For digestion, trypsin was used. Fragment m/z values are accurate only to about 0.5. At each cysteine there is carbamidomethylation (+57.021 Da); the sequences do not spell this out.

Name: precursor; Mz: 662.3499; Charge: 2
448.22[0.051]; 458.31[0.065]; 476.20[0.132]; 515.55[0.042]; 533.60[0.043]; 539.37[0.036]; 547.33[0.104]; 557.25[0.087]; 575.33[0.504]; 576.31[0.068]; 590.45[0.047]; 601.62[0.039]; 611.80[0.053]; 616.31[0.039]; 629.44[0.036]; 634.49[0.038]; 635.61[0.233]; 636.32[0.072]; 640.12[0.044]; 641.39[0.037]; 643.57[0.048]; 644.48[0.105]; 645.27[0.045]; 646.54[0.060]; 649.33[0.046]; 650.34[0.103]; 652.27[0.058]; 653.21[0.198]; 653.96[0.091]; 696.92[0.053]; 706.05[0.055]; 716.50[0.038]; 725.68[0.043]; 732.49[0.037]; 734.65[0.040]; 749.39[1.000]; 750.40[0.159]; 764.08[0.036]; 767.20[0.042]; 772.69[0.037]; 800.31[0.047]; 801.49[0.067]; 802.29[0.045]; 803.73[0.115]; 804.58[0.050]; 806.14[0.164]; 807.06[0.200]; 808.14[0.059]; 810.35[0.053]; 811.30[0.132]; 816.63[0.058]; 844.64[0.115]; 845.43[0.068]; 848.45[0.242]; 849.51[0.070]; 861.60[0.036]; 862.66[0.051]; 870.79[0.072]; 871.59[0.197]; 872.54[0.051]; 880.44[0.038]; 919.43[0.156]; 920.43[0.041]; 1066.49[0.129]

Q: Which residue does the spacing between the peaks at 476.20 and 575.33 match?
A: The match is valine (V): gap 99.13, residue mass 99.07.

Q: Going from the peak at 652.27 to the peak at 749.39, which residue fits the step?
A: It works out to 97.12, which fits proline (P) (residue mass 97.05).

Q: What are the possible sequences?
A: SGIFAVPDYLNK (prob. 99%)

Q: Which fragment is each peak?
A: 749.39 y6 | 575.33 b6 | 848.45 y7 | 653.21 p-H2O++ | 750.40 y6 isotope | 919.43 y8 | 476.20 b5 | 1066.49 y9 | 547.33 a6 | 557.25 b6-H2O | 849.51 y7 isotope | 576.31 b6 isotope | 458.31 b5-H2O | 652.27 y5 | 448.22 a5 | 920.43 y8 isotope

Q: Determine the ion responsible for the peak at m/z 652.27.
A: The peak at m/z 652.27 is the ion y5, which here means the last 5 residues (DYLNK), charge 1+.

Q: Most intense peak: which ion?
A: It is y6 at m/z 749.39: the last 6 residues (PDYLNK), charge 1+.

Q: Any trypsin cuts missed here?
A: Zero missed sites.

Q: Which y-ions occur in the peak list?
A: y5, y6, y7, y8 and y9.